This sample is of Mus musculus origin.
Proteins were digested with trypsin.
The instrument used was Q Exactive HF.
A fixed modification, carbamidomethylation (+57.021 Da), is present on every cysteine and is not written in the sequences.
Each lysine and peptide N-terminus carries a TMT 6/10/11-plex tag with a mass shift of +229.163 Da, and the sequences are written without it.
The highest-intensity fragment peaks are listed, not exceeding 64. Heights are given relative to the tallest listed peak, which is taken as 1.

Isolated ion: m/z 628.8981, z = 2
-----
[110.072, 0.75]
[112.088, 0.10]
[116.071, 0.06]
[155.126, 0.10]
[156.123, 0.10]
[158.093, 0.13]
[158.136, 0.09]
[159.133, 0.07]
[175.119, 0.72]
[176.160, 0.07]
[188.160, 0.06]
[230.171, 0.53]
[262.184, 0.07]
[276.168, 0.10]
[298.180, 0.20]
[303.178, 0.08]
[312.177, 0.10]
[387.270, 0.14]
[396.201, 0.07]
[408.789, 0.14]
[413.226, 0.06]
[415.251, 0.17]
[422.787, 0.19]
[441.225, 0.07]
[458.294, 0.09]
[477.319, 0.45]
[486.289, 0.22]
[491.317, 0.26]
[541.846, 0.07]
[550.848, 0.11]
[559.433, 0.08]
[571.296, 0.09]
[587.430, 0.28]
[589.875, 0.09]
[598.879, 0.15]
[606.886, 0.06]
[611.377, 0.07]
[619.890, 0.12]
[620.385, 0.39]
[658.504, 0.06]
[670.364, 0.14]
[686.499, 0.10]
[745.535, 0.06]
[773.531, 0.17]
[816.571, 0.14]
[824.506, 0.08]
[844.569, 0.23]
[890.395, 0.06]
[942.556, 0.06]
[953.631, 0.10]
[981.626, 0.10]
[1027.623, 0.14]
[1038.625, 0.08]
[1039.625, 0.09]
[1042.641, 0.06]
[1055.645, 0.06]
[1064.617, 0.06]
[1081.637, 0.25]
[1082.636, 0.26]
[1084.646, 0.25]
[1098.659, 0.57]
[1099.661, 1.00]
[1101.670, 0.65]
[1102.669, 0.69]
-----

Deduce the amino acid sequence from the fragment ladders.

The precursor ion (m/z 628.8981, charge 2+) has a neutral mass of 1255.782 Da.

y ions in order from the C-terminus, measured from water plus a proton (19.018):
y1 175.119: +156.101 = R
y2 276.168: +101.049 = T
y3 413.226: +137.058 = H
y5 571.296: +158.070 = a gap (could be A + S, or G + T, in either order)
y6 670.364: +99.068 = V
Step from the final y ion to the whole peptide (MH+): 586.42 = K(+229.16) with the terminal +229.16

Take a proton (1.007) as the start and read the b series from the N-terminus:
b1 587.430: +586.423 = K(+229.16) with the terminal +229.16
b2 686.499: +99.069 = V
b3 773.531: +87.032 = S
b4 844.569: +71.038 = A
b5 981.626: +137.057 = H
Gap from the last b ion to MH+ - H2O: 257.15 = a gap (could be R + T, in either order)

The spectrum matches KVSAHTR, whose calculated mass is 1255.777 Da.

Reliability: near certain, 99%
Peak identities: 175.119 is y1, 276.168 is y2, 413.226 is y3, 571.296 is y5, 670.364 is y6, 587.430 is b1, 686.499 is b2, 773.531 is b3, 844.569 is b4, 422.787 is b4^2+, 981.626 is b5, 491.317 is b5^2+, 541.846 is b6^2+, 158.093 is y1-NH3, 396.201 is y3-NH3, 559.433 is a1, 658.504 is a2, 745.535 is a3, 816.571 is a4, 953.631 is a5, 619.890 is prec-H2O^2+, 620.385 is prec-NH3^2+, 110.072 is H immonium, 112.088 is R-NH3 immonium, 230.171 is tag ion